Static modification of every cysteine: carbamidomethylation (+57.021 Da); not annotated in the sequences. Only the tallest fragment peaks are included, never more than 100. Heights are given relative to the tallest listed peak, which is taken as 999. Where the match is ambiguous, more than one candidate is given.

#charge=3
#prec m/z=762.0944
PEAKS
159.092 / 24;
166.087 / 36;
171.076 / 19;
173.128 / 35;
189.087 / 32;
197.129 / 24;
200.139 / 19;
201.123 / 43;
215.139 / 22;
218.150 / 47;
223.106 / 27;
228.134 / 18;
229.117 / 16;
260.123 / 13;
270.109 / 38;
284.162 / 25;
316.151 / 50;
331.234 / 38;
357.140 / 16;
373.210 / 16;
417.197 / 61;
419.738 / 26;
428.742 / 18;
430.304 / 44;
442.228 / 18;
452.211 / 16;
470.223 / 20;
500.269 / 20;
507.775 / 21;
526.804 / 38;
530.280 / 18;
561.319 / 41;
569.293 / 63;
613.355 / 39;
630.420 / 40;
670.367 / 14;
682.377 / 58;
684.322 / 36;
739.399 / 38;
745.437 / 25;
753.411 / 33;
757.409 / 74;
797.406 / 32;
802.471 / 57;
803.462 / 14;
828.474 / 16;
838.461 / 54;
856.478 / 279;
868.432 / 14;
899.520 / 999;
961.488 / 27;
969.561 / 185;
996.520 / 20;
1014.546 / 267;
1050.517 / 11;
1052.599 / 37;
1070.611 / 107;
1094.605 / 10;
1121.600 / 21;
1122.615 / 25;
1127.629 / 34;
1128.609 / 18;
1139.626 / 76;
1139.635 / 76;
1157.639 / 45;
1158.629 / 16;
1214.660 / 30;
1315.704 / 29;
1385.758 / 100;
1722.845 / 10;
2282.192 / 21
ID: KLEELGSVLTSLDPGDSIVIAK
Reliability: 99%
PTMs: none; Formula: C101H174N24O35; Calculated monoisotopic mass: 2283.2573 Da; Error: +1.8 ppm; Matched intensity: 81%; Bonds covered: 16 of 21; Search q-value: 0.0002; Measured neutral mass: 2283.261 Da
Fragment annotation: 218.150 y2, 331.234 y3, 430.304 y4, 630.420 y6, 745.437 y7, 802.471 y8, 899.520 y9, 1014.546 y10, 507.775 y10²⁺, 1127.629 y11, 1214.660 y12, 1315.704 y13, 500.269 b4, 613.355 b5, 670.367 b6, 757.409 b7, 856.478 b8, 428.742 b8²⁺, 969.561 b9, 1070.611 b10, 1157.639 b11, 1385.758 b13, 200.139 y2-H2O, 201.123 y2-NH3, 739.399 b7-H2O, 838.461 b8-H2O, 419.738 b8-H2O²⁺, 1052.599 b10-H2O, 526.804 b10-H2O²⁺, 1139.626 b11-H2O, 171.076 TS-H2O internal, 189.087 TS internal, 197.129 LT-H2O internal, 215.139 LT internal, 229.117 LD internal, 270.109 DPG internal, 316.151 SLD internal, 357.140 PGDS internal, 417.197 TSLD internal, 470.223 PGDSI internal, 569.293 PGDSIV internal

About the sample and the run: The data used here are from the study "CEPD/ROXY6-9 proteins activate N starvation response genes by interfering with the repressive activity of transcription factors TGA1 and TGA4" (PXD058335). Source species: Arabidopsis thaliana. Experimental condition: strain: Col-0; material: root; treatment: biotin 150 µM, 1 h; extract: streptavidin pull-down of biotinylated proteins. The proteins had been digested by trypsin. MS used: Q Exactive HF. Peaks come from MaxQuant's processed lists, in which most multiply charged fragments are given as 1+.